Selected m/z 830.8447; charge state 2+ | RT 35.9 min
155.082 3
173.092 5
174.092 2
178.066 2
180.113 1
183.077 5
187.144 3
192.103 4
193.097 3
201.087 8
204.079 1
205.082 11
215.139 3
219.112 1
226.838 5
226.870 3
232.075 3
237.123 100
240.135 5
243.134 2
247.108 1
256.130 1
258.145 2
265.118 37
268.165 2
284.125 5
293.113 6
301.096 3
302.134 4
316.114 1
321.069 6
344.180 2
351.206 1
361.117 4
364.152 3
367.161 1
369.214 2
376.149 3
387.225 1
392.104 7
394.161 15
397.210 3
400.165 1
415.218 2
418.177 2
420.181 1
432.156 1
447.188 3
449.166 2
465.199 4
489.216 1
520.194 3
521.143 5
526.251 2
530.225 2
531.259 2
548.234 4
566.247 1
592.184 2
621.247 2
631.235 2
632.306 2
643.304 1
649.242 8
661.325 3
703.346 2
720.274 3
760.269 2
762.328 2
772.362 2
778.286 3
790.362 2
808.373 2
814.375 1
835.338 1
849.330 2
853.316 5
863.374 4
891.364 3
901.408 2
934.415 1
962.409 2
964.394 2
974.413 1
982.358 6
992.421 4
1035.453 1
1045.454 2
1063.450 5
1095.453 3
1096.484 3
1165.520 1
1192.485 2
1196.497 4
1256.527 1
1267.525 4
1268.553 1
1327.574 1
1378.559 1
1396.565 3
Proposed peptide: TYEATLEKC[Carbamidomethyl]C[Carbamidomethyl]AEAD (very high, 99%)
Theoretical neutral mass: 1659.6756 Da
Precursor error: -0.5 ppm
Matched intensity: 73%
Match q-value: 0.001
Protein: Albumin (ALB, P35747)
Protein's organism: Equus caballus
Measured neutral mass: 1659.675 Da
Fragment ions: {"205.08": "y2+", "853.32": "y7+", "982.36": "y8+", "1095.45": "y9+", "548.23": "y9++", "1196.50": "y10+", "1267.53": "y11+", "1396.57": "y12+", "265.12": "b2+", "394.16": "b3+", "465.20": "b4+", "566.25": "b5+", "808.37": "b7+", "1096.48": "b9+", "1256.53": "b10+", "1327.57": "b11+", "316.11": "y3-H2O+", "1378.56": "y12-H2O+", "247.11": "b2-H2O+", "376.15": "b3-H2O+", "447.19": "b4-H2O+", "661.33": "b6-H2O+", "790.36": "b7-H2O+", "237.12": "a2+", "155.08": "int(AT-H2O)", "173.09": "int(AT)", "183.08": "int(EA-H2O)", "187.14": "int(TL-CO)", "201.09": "int(EA)", "204.08": "int(C[Carbamidomethyl]A-CO)", "215.14": "int(TL)", "232.08": "int(C[Carbamidomethyl]A)", "240.14": "int(EK-H2O)", "243.13": "int(LE)", "258.15": "int(EK)", "284.13": "int(EAT-H2O)", "293.11": "int(YE)", "302.13": "int(EAT)", "321.07": "int(C[Carbamidomethyl]C[Carbamidomethyl])", "344.18": "int(TLE)", "361.12": "int(C[Carbamidomethyl]AE)", "364.15": "int(YEA)", "392.10": "int(C[Carbamidomethyl]C[Carbamidomethyl]A)", "400.17": "int(EKC[Carbamidomethyl]-H2O)", "415.22": "int(EATL)", "418.18": "int(EKC[Carbamidomethyl])", "432.16": "int(C[Carbamidomethyl]AEA)", "449.17": "int(KC[Carbamidomethyl]C[Carbamidomethyl])", "531.26": "int(LEKC[Carbamidomethyl])"}

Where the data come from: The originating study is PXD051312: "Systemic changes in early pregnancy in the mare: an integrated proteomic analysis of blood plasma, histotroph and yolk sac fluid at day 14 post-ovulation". Sample species: Equus caballus. Sample conditions: health: non-pregnant; time: day 14 post-ovulation. The proteins had been digested by trypsin. The technique used to fragment the peptides was HCD.